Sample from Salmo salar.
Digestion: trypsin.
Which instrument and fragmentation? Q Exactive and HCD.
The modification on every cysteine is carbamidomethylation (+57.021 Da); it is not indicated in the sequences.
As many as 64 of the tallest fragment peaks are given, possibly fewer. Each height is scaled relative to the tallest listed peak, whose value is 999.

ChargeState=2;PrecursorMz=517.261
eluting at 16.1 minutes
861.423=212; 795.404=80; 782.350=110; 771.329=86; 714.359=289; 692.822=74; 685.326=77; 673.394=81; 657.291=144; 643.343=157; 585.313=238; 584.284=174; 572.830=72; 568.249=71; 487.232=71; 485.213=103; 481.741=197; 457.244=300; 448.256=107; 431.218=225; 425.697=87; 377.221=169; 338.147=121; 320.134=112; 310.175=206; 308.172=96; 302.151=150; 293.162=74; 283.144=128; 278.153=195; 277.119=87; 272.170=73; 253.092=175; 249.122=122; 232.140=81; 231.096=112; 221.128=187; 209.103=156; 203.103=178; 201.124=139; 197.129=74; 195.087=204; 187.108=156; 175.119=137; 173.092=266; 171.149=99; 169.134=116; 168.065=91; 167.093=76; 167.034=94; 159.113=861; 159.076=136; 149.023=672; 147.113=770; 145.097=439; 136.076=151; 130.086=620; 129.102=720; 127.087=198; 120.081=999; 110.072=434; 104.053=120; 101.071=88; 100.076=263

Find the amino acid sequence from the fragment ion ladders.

With a charge of 2+, the precursor at m/z 517.261 amounts to 1032.507 Da as a neutral molecule.

y fragments, read from the C-terminus, starting with one water and one proton (19.018):
y1 147.113: +128.095 = K
y2 278.153: +131.040 = M
y3 377.221: +99.068 = V
y4 448.256: +71.035 = A
y5 585.313: +137.057 = H
y6 714.359: +129.046 = a mass that would fit E
y7 861.423: +147.064 = F
Gap from the last y ion to MH+: 172.09 = a gap that could be A + T

Stepping through the b ions from the N-terminus, beginning from a proton (1.007):
b2 173.092: +172.085 = a gap that could be A + T
b? 657.291: +484.199 = an open gap
Difference between MH+ less water and the last b ion: 358.21 = an open gap

Putting the steps together: (172.085 Da)F(129.046 Da)HAVMK. This is not a full sequence.

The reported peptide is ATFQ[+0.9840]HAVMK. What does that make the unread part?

172.085 = AT (calculated 172.085)
129.046 = Q[+0.9840] (calculated 129.043)
Total: 1032.506 Da calculated, 1032.507 Da from the precursor.

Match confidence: near certain, 99%
Peak annotations:
104.053 → imm(M)
110.072 → imm(H)
120.081 → imm(F)
129.102 → y_1-H2O
130.086 → y_1-NH3
145.097 → a_2
147.113 → y_1
173.092 → b_2
209.103 → internal HA
221.128 → internal TF-CO
249.122 → internal TF
277.119 → internal FQ[+0.9840]
278.153 → y_2
293.162 → y_5(2+)
302.151 → b_3-H2O
308.172 → internal HAV
338.147 → internal Q[+0.9840]HA
377.221 → y_3
431.218 → y_7(2+)
448.256 → y_4
481.741 → y_8(2+)
485.213 → internal FQ[+0.9840]HA
568.249 → b_5-H2O
585.313 → y_5
657.291 → b_6
714.359 → y_6
861.423 → y_7